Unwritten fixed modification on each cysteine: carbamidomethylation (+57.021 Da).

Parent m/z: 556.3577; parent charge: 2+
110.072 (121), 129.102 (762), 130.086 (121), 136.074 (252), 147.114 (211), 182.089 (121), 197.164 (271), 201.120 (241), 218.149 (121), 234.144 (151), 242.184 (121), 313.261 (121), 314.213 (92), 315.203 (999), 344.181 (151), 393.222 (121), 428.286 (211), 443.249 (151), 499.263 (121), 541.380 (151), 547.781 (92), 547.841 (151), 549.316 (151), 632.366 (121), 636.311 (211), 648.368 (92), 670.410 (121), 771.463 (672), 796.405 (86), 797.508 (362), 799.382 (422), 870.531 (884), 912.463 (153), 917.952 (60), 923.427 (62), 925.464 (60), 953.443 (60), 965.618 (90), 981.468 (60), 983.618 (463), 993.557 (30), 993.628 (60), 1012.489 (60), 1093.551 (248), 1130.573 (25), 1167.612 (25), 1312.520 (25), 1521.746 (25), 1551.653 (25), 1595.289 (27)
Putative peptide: KIVTEILPAK
Confidence in the match: confident
Other possibilities: none
Modified residues: none
Molecular formula: C52H94N12O14
Intensity explained: 64%
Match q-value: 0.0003
Fragment ions: y1-H2O at 129.102, y1-NH3 at 130.086, y1 at 147.114, y2-NH3 at 201.120, y2 at 218.149, b2 at 242.184, a3 at 313.261, y3 at 315.203, int. TEI at 344.181, y4 at 428.286, int. IVTE at 443.249, y5 at 541.380, precursor-NH3++ at 547.841, y6 at 670.410, y7 at 771.463, b7 at 797.508, y8 at 870.531, b9 at 965.618, y9 at 983.618

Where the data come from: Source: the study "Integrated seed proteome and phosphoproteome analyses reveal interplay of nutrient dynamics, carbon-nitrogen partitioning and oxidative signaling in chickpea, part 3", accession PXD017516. The biological source of the sample is Cicer arietinum. Cleavage enzyme: trypsin. Instrument | TripleTOF 6600.